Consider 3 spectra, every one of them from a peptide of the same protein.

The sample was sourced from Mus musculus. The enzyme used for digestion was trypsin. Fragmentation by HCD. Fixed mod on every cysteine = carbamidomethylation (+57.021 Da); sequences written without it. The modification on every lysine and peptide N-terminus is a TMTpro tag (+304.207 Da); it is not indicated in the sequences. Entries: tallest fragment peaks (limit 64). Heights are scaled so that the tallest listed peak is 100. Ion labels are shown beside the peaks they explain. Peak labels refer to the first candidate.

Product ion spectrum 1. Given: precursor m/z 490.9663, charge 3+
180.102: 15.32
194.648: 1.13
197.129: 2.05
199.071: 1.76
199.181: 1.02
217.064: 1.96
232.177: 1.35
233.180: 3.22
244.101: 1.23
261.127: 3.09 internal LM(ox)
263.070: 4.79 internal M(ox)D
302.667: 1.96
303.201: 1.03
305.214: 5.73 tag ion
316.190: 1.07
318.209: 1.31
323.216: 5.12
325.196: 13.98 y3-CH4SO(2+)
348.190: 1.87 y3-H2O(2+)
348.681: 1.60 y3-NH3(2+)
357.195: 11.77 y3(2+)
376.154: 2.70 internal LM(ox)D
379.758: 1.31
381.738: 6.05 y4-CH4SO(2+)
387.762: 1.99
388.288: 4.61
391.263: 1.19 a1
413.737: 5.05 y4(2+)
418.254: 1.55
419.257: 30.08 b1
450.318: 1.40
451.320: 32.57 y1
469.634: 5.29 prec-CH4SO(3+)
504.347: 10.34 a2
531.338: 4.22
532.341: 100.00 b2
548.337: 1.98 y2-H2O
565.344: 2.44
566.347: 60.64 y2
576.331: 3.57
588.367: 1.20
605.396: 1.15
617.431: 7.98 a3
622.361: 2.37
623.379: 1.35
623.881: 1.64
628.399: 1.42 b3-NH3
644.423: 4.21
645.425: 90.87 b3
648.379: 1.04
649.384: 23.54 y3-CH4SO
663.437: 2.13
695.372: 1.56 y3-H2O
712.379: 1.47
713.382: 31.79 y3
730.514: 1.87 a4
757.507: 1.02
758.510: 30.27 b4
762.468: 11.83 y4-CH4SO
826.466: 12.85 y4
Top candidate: NLLLM(ox)DK (99%)

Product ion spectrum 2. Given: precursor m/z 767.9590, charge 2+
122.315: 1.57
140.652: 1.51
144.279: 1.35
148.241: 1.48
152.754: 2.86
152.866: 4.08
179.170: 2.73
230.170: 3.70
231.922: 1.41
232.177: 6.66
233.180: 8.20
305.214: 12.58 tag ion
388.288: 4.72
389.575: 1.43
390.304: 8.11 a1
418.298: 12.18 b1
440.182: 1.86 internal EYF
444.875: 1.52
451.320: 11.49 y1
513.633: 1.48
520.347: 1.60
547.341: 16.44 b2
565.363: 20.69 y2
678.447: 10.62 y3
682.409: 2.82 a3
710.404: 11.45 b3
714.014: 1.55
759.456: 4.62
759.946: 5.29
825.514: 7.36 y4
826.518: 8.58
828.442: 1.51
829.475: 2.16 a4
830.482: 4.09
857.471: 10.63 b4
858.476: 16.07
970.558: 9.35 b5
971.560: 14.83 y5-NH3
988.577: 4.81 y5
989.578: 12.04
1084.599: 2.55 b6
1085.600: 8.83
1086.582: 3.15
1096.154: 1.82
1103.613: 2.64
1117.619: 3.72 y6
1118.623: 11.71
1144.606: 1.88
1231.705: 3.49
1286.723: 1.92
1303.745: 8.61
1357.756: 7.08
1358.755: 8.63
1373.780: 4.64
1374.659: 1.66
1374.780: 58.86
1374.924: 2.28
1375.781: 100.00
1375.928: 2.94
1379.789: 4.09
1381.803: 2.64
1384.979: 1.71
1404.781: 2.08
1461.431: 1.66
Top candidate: LEYFINK (99%)

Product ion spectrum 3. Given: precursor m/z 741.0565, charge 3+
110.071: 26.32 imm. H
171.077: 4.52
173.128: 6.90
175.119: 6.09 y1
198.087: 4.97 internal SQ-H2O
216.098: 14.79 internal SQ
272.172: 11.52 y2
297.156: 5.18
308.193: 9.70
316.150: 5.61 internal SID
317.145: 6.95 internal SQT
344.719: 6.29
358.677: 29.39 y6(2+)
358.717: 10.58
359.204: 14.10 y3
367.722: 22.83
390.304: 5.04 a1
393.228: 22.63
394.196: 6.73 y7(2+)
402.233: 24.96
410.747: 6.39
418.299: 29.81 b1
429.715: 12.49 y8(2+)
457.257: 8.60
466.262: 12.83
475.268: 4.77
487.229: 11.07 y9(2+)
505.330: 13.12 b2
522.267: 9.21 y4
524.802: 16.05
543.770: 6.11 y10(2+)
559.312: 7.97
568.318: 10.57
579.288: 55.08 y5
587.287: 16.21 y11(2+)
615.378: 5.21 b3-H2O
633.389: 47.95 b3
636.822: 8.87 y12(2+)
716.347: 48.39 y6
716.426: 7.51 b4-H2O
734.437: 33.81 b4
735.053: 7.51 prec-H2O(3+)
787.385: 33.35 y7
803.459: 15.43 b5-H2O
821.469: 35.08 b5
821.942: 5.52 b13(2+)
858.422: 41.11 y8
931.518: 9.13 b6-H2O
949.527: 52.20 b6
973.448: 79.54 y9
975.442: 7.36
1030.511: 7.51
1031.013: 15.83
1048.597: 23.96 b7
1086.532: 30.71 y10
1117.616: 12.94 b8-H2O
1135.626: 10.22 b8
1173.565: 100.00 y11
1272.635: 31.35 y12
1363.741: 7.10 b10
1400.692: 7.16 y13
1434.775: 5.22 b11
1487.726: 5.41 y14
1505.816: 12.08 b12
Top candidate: ISQTSQVSIDAAHGYSPR (99%)

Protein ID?
Ryanodine receptor 2 (Ryr2, E9Q401).